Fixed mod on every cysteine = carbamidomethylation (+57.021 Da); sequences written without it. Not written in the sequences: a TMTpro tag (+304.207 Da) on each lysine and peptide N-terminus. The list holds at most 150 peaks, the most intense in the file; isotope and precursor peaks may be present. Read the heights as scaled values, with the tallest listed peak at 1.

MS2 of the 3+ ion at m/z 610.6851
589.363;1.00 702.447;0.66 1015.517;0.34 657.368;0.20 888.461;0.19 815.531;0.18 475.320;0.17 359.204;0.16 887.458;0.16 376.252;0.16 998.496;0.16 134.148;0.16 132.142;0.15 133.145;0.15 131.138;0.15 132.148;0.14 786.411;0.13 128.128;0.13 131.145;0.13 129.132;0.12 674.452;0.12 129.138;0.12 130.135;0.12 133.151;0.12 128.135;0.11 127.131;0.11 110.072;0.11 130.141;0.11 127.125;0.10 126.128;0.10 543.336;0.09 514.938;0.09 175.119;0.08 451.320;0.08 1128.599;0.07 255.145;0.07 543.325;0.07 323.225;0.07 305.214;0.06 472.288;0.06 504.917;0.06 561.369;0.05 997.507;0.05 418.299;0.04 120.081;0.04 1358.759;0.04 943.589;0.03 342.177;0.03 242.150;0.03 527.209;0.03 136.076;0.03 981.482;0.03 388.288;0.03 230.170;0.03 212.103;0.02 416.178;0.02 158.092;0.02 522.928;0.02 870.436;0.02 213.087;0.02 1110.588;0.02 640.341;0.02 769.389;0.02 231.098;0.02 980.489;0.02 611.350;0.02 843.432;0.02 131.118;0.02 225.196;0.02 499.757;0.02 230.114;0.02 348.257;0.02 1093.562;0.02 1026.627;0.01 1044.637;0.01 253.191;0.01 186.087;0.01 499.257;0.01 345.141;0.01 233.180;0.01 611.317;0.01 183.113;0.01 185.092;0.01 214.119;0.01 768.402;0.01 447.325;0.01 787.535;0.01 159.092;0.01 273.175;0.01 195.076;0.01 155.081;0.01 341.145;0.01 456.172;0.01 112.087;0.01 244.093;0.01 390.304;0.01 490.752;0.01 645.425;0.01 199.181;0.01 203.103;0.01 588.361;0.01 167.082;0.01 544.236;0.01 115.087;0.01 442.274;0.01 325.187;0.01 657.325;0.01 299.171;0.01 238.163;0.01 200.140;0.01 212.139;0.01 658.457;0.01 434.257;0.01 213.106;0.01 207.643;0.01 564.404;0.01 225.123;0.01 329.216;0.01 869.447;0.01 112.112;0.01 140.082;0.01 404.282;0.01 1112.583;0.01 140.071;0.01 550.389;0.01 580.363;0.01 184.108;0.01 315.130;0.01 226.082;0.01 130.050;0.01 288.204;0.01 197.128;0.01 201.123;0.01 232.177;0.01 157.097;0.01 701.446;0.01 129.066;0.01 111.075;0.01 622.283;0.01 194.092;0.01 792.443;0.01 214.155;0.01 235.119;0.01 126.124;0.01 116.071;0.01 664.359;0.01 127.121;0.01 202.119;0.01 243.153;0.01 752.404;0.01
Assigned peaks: 175.119 = y1; 359.204 = y3; 472.288 = y4; 543.325 = y5; 657.368 = y6; 786.411 = y7; 887.458 = y8; 1015.517 = y9; 1128.599 = y10; 376.252 = b1; 475.320 = b2; 589.363 = b3; 702.447 = b4; 815.531 = b5; 943.589 = b6; 1044.637 = b7; 1358.759 = b10; 158.092 = y1-NH3; 255.145 = y2-NH3; 342.177 = y3-NH3; 640.341 = y6-NH3; 768.402 = y7-H2O; 769.389 = y7-NH3; 869.447 = y8-H2O; 870.436 = y8-NH3; 997.507 = y9-H2O; 998.496 = y9-NH3; 499.257 = y9-H2O++; 1110.588 = y10-H2O; 1026.627 = b7-H2O; 348.257 = a1; 447.325 = a2; 561.369 = a3; 674.452 = a4; 787.535 = a5; 157.097 = int SP-CO; 167.082 = int SP-H2O; 183.113 = int LS-H2O; 185.092 = int SP; 186.087 = int NA; 201.123 = int LS; 202.119 = int QT-CO; 203.103 = int TE-CO; 212.103 = int QT-H2O; 213.087 = int TE-H2O; 214.119 = int VN; 214.155 = int LQ-CO; 226.082 = int EN-H2O; 230.114 = int QT; 231.098 = int TE; 242.150 = int LQ; 244.093 = int EN; 299.171 = int NAL; 315.130 = int ENA; 345.141 = int TEN; 416.178 = int TENA; 112.087 = immonium R-NH3; 305.214 = cleaved tag; 126.124 = reporter; 126.128 = reporter; 127.121 = reporter; 127.125 = reporter; 127.131 = reporter; 128.128 = reporter; 128.135 = reporter; 129.132 = reporter; 129.138 = reporter; 130.135 = reporter; 130.141 = reporter; 131.138 = reporter; 131.145 = reporter; 132.142 = reporter; 132.148 = reporter; 133.145 = reporter; 133.151 = reporter; 134.148 = reporter; 213.106 = int QT-H2O isotope; 243.153 = int LQ isotope; 499.757 = y9-H2O++ isotope
Candidate peptides:
1) AVNILQTENALSPR (0.99)
Mods: only the fixed ones; Formula: C73[13C]7H137N21[15N]2O25; Monoisotopic mass: 1829.0332 Da; Precursor mass error: +0.2 ppm; Intensity explained: 82%; Protein's organism: Python bivittatus; Observed mass: 1829.033 Da; Residues whose order the peaks leave open: S12-P13

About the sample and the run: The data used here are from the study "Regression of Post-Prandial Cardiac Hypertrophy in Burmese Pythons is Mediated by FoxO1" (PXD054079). The biological material was derived from Python bivittatus. The sample: material: heart ventricle tissue; mixed: pooled feeding timepoints (TMT multiplex). The digestion used trypsin. The peptides were measured on Q Exactive HF-X. Fragments with a clear isotope pattern were recalculated as singly charged ions.